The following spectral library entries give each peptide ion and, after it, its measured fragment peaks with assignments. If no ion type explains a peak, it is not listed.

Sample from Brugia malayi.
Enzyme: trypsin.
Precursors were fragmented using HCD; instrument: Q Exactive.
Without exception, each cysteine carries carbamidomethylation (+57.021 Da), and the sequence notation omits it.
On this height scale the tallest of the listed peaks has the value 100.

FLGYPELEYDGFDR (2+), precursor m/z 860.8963
ion 102.055: 3 immonium E
ion 120.080: 100 immonium F
ion 136.075: 37 immonium Y
ion 158.092: 3 y1-17
ion 171.113: 3 LG internal
ion 175.118: 29 y1
ion 199.107: 22 PE-28 internal
ion 215.138: 4 EL-28 internal
ion 227.102: 38 PE internal
ion 233.164: 94 a2
ion 243.133: 3 EL internal
ion 261.159: 68 b2
ion 273.119: 4 y2-17
ion 318.180: 54 b3
ion 340.185: 10 PEL internal
ion 453.248: 43 a4
ion 477.208: 3 y4-17
ion 481.242: 10 b4
ion 494.233: 47 y4
ion 620.775: 24 y10^2
ion 772.320: 14 y6
ion 901.362: 13 y7
ion 1014.445: 14 y8
ion 1143.485: 3 y9
ion 1240.542: 81 y10
ion 1460.616: 11 y12
How sure: secure, 99%

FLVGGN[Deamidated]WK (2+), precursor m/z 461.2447
ion 120.080: 100 immonium F
ion 129.102: 8 y1-18
ion 130.086: 7 y1-17
ion 147.112: 11 y1
ion 157.097: 3 VG internal
ion 159.091: 14 immonium W
ion 233.164: 49 a2
ion 261.158: 17 b2
ion 273.121: 1 y5-17^2
ion 316.164: 5 y2-17
ion 329.144: 2 VGGN[Deamidated] internal
ion 333.191: 35 y2
ion 416.155: 2 GGN[Deamidated]W internal
ion 448.217: 2 y3
ion 487.228: 2 y4-18
ion 505.238: 2 y4
ion 562.260: 11 y5
ion 661.327: 23 y6
ion 774.410: 1 y7
How sure: secure, 99%

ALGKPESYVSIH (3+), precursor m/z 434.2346
ion 110.071: 86 immonium H
ion 136.075: 48 immonium Y
ion 143.118: 4 LG-28 internal
ion 156.076: 100 y1
ion 157.133: 68 a2
ion 169.096: 11 VS-18 internal
ion 171.112: 3 LG internal
ion 173.128: 6 SI-28 internal
ion 183.112: 8 SI-18 internal
ion 185.128: 14 b2
ion 186.123: 28 GK internal
ion 187.107: 4 VS internal
ion 199.107: 24 PE-28 internal
ion 201.123: 7 SI internal
ion 223.107: 13 SY-28 internal
ion 227.102: 25 PE internal
ion 242.149: 2 b3
ion 251.101: 9 SY internal
ion 251.149: 5 y2-18
ion 269.160: 8 y2
ion 296.123: 9 PES-18 internal
ion 314.133: 17 PES internal
ion 332.160: 4 SYV-18 internal
ion 338.181: 2 y3-18
ion 350.169: 5 SYV internal
ion 356.191: 14 y3
ion 455.260: 7 y4
ion 466.228: 22 y8^2
ion 477.197: 5 PESY internal
ion 558.786: 15 y10^2
ion 576.263: 3 PESYV internal
ion 615.324: 3 y11^2
ion 663.297: 3 PESYVS internal
ion 683.370: 3 b7
ion 705.352: 8 y6
ion 834.395: 3 y7
ion 931.449: 17 y8
How sure: secure, 99%

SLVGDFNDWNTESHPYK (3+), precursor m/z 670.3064
ion 110.071: 16 immonium H
ion 120.081: 33 immonium F
ion 129.102: 6 y1-18
ion 130.086: 2 y1-17
ion 136.075: 5 immonium Y
ion 147.112: 4 y1
ion 157.097: 4 VG internal
ion 159.091: 9 immonium W
ion 173.128: 100 a2
ion 201.123: 33 b2
ion 216.097: 1 NT internal
ion 233.128: 7 PY-28 internal
ion 235.119: 5 HP internal
ion 261.123: 2 PY internal
ion 262.118: 1 FN internal
ion 272.124: 5 VGD internal
ion 300.190: 2 b3
ion 310.175: 7 y2
ion 377.145: 2 DFN internal
ion 407.228: 14 y3
ion 416.155: 2 NDW internal
ion 526.277: 1 y4-18
ion 572.757: 1 y9-17^2
ion 603.599: 1 y15^3
ion 631.317: 2 y5
ion 769.334: 6 y12^2
ion 826.851: 2 y13^2
ion 846.851: 2 y14-17^2
ion 847.350: 4 y14-17^2 isotope
ion 855.362: 16 y14^2
ion 855.862: 24 y14^2 isotope
ion 861.407: 5 y7
ion 904.894: 22 y15^2
ion 905.397: 28 y15^2 isotope
ion 975.448: 7 y8
ion 1161.519: 2 y9
ion 1276.549: 1 y10
How sure: secure, 99%

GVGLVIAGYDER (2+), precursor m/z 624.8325
ion 129.102: 76 a2
ion 136.075: 48 immonium Y
ion 143.117: 32 GL-28 internal
ion 157.097: 44 b2
ion 171.112: 9 GL internal
ion 175.118: 52 y1
ion 214.118: 74 b3
ion 270.181: 10 VGL internal
ion 299.207: 39 a4
ion 304.160: 73 y2
ion 327.201: 43 b4
ion 398.274: 36 a5
ion 426.270: 8 b5
ion 539.351: 8 b6
ion 639.269: 46 y5
ion 710.307: 61 y6
ion 823.391: 100 y7
ion 922.457: 63 y8
How sure: secure, 99%